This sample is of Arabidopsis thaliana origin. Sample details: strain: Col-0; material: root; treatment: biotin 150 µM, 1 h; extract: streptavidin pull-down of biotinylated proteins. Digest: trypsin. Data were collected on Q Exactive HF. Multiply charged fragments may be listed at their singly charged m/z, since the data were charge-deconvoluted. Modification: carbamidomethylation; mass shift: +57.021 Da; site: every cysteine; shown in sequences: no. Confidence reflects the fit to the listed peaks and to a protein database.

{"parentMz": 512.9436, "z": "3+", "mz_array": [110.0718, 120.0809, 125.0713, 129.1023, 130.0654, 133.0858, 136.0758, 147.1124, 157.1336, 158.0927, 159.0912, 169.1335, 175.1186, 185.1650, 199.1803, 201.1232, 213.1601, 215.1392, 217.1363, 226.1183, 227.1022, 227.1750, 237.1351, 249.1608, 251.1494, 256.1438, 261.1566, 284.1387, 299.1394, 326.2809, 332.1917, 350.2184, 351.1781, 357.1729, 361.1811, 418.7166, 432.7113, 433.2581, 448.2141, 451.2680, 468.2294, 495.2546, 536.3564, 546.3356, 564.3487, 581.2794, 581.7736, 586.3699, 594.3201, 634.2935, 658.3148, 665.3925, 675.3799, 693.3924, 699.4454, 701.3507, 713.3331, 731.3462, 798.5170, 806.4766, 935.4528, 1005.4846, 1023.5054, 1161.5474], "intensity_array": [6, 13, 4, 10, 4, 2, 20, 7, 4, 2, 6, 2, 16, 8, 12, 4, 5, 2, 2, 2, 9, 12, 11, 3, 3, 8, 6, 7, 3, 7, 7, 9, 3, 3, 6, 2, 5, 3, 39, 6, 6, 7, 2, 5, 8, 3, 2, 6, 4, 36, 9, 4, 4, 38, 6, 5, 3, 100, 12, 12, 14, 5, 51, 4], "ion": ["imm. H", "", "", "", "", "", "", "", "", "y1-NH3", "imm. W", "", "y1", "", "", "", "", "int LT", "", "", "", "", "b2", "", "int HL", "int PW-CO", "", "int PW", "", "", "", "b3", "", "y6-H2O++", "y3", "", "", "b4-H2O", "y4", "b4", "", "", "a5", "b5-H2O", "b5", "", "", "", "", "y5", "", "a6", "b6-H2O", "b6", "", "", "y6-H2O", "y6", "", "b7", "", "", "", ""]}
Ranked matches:
1. VHLTLELPWSADR: secure, 99%
Modifications: none; Molecular formula: C70H109N19O20; Precursor error: -0.4 ppm; Explained intensity: 54%; Bond coverage: 10 of 12